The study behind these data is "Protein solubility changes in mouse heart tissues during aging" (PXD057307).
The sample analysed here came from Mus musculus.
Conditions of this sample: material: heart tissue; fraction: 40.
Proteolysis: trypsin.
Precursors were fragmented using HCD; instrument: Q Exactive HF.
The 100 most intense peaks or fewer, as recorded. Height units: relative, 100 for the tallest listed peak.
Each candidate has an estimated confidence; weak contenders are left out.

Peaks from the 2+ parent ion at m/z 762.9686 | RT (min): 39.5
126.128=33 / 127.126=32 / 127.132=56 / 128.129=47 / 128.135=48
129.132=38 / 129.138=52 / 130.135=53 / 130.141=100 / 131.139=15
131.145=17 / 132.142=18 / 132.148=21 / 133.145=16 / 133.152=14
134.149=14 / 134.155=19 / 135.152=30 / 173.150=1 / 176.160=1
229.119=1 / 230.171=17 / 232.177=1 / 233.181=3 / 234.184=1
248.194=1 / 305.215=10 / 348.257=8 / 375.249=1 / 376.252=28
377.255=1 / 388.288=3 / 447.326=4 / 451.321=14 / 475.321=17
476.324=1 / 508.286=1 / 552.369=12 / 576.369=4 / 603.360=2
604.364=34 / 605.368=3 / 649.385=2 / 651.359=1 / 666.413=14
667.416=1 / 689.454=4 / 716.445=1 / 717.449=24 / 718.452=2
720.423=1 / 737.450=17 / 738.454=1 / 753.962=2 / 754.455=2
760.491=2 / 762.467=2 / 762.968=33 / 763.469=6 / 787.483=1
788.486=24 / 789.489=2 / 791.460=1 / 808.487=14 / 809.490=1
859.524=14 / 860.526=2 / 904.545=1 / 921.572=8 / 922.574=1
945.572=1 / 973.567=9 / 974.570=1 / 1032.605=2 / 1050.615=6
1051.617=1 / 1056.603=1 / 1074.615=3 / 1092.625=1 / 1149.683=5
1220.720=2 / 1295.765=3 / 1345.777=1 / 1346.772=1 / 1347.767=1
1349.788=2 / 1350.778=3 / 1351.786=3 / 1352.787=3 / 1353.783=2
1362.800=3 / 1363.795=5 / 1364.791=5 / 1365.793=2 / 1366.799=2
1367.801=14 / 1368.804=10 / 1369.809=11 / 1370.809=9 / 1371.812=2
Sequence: (+304.21)-AVELAANTK(+304.21) (prob. 99%)
Mods: a TMTpro tag on the N-terminus and a TMTpro tag on K9
Explained intensity: 89%
Bond coverage: 8 of 8
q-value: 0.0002
Source protein: Transketolase (Tkt, P40142)
Residues: 457-465
Observed mass: 1523.923 Da
What each peak is:
tag reporter: 126.128
tag reporter: 127.126
tag reporter: 127.132
tag reporter: 128.129
tag reporter: 128.135
tag reporter: 129.132
tag reporter: 129.138
tag reporter: 130.135
tag reporter: 130.141
tag reporter: 131.139
tag reporter: 131.145
tag reporter: 132.142
tag reporter: 132.148
tag reporter: 133.145
tag reporter: 133.152
tag reporter: 134.149
tag reporter: 134.155
tag reporter: 135.152
int VE: 229.119
tag ion: 305.215
a1: 348.257
b1: 376.252
b1 iso1: 377.255
a2: 447.326
y1: 451.321
b2: 475.321
b2 iso1: 476.324
y2: 552.369
a3: 576.369
b3: 604.364
b3 iso1: 605.368
y3-NH3: 649.385
y3: 666.413
y3 iso1: 667.416
a4: 689.454
b4: 717.449
b4 iso1: 718.452
y4-NH3: 720.423
y4: 737.450
y4 iso1: 738.454
parent-H2O++: 753.962
parent-NH3++: 754.455
a5: 760.491
parent++: 762.968
parent++ iso1: 763.469
b5: 788.486
b5 iso1: 789.489
y5-NH3: 791.460
y5: 808.487
y5 iso1: 809.490
b6: 859.524
b6 iso1: 860.526
y6-NH3: 904.545
y6: 921.572
y6 iso1: 922.574
a7: 945.572
b7: 973.567
b7 iso1: 974.570
y7-H2O: 1032.605
y7: 1050.615
y7 iso1: 1051.617
b8-H2O: 1056.603
b8: 1074.615
y8: 1149.683